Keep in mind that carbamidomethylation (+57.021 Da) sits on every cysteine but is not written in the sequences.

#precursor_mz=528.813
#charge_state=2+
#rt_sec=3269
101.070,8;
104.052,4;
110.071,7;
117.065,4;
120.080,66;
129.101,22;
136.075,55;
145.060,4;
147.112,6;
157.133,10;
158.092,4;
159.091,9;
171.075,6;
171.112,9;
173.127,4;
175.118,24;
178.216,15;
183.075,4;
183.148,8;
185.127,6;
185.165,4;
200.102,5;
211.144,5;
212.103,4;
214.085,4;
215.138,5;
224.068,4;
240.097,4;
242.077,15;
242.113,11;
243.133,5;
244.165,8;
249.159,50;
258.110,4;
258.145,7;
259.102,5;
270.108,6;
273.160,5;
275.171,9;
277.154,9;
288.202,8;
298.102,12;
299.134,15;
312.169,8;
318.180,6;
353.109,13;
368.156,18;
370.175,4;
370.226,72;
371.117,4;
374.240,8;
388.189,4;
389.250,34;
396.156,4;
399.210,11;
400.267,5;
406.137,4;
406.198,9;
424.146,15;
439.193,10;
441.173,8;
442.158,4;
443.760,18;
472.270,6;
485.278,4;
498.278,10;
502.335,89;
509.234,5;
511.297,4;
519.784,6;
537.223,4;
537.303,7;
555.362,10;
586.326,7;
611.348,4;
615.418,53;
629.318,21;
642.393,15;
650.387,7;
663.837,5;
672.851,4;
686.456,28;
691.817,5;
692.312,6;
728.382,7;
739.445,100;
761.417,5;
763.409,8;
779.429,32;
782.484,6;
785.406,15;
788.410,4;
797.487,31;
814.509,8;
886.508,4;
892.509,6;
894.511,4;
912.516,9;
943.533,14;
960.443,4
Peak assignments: y1 (175.118); y2 (288.202); y5 (555.362); y7 (739.445); y7^2+ (370.226); y8 (886.508); y8^2+ (443.760); y9 (943.533); y9^2+ (472.270); b2 (171.112); b3 (318.180); y1-NH3 (158.092); internal SPG (242.113); immonium F (120.080)
Interpretation: LGFSPGPILR, weak; LGFPSGPILR, weak

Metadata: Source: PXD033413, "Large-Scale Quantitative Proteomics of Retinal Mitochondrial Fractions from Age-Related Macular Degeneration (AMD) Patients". The sample under study is from Homo sapiens. Sample conditions: material: retinal pigment epithelium, organelle-enriched fraction; clinical group: early AMD (Minnesota Grading System stage 2). Proteins were cut into peptides with trypsin. MS/MS acquired on Orbitrap Fusion Lumos.